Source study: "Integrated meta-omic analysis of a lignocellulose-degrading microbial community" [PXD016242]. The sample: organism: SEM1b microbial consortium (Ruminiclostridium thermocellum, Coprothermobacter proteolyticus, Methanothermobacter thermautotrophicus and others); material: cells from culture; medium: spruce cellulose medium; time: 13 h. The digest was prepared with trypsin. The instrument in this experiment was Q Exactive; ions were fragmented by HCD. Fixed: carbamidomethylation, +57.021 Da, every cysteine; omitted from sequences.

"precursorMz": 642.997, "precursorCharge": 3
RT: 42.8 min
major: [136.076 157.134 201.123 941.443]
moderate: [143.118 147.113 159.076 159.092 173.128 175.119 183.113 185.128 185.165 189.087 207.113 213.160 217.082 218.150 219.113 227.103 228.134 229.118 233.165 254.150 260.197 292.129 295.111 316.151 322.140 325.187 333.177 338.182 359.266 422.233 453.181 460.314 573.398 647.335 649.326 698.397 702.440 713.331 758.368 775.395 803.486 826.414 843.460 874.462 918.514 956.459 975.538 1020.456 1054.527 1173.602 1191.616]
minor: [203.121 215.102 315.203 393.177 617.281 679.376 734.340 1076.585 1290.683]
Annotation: 147.113 is y1+, 260.197 is y2+, 359.266 is y3+, 460.314 is y4+, 573.398 is y5+, 702.440 is y6+, 803.486 is y7+, 918.514 is y8+, 975.538 is y9+, 1076.585 is y10+, 1191.616 is y11+, 1290.683 is y12+, 185.128 is b2+, 1173.602 is y11-H2O+, 254.150 is b3-H2O+, 325.187 is b4-H2O+, 157.134 is a2+, 316.151 is internal-VDT, 322.140 is internal-SAY, 453.181 is internal-SAYM, 136.076 is immonium Y
Call: AISAYMVDTGDTELTVLK
Est. probability: 0.99
Formula: C84H139N19O30S; Calculated monoisotopic mass: 1925.9656 Da; Explained intensity: 39%; Cleavages seen: 13 of 17; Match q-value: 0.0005; Order not shown by the fragments: A1-I2, S3-M6